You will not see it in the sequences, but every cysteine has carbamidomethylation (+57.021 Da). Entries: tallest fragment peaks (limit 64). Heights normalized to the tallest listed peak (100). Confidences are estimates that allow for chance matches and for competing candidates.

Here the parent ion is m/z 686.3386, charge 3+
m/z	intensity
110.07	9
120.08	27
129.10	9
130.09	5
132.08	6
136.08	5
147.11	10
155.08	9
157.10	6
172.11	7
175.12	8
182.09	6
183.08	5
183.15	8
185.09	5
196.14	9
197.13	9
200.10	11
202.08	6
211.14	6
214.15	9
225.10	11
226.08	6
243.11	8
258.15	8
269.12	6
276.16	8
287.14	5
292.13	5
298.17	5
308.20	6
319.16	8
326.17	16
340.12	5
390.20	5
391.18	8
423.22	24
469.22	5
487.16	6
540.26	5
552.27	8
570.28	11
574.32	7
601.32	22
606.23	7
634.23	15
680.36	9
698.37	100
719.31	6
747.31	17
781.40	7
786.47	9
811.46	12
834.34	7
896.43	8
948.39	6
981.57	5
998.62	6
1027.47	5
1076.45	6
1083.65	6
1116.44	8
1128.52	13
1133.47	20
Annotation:
y1 +K: 147.11
y2 +E: 276.16
y3 +D: 391.18
y5 +PI: 601.32
y6 +P: 698.37
y7 +L: 811.46
y9 +GL: 981.57
b2 +SH: 225.10
b3 +D: 340.12
b4 +M[Oxidation]: 487.16
b5 +F: 634.23
b6 +L: 747.31
b7 +S: 834.34
b8 +N: 948.39
b9 +Q: 1076.45
b10 +G: 1133.47
y1-H2O: 129.10
y1-NH3: 130.09
y2-H2O: 258.15
y6-H2O: 680.36
b10-NH3: 1116.44
a5: 606.23
a6: 719.31
int(LP-CO): 183.15
int(SN): 202.08
int(LP): 211.14
int(NQ): 243.11
int(LPP): 308.20
int(PID): 326.17
int(PPID): 423.22
int(PPIDE): 552.27
Imm-H: 110.07
Imm-F: 120.08
Matches:
* SHDM[Oxidation]FLSNQGLLPPIDEK (99%)
PTMs: oxidation on M4
Formula: C90H141N23O30S
Theoretical neutral mass: 2055.9935 Da
Precursor error: +0.2 ppm
Intensity explained: 66%
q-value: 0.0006
Neutral mass: 2055.994 Da

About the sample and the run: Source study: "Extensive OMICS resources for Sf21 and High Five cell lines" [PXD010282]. The study covers Spodoptera frugiperda and Trichoplusia ni. Recorded for this sample: strain: Sf21; material: cells; extract: tryptic peptides, high pH reversed-phase prefractionated; method: MaxQuant Andromeda peak list, HCD FTMS. Digestion was done with trypsin. Fragments with a clear isotope pattern were recalculated as singly charged ions.